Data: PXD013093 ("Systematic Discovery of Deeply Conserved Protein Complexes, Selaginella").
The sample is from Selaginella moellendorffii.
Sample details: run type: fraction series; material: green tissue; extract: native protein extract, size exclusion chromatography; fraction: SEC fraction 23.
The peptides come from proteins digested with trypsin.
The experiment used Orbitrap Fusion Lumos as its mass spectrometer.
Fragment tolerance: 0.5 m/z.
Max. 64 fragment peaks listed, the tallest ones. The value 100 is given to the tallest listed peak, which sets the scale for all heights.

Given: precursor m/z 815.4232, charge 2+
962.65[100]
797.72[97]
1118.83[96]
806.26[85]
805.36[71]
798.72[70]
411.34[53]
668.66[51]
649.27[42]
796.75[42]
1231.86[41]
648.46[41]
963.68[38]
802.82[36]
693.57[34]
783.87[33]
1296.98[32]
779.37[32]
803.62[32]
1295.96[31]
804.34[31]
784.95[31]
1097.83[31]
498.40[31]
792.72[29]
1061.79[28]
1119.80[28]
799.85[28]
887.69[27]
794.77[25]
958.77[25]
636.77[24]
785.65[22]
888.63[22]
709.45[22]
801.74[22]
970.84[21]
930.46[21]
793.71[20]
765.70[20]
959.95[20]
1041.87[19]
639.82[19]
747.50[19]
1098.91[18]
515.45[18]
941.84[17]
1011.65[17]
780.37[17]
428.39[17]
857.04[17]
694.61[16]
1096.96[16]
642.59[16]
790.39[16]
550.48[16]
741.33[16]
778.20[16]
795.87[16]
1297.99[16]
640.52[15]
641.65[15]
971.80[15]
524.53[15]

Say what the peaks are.
668.66 b7 | 709.45 y13^2 | 747.50 y6 | 962.65 y8 | 963.68 y8 M+1 | 1011.65 b10 | 1061.79 y9 | 1118.83 y10 | 1119.80 y10 M+1 | 1231.86 y11

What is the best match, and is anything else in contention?
VLGEIGVSQQDLDEK [99%]

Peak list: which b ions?
b7 and b10.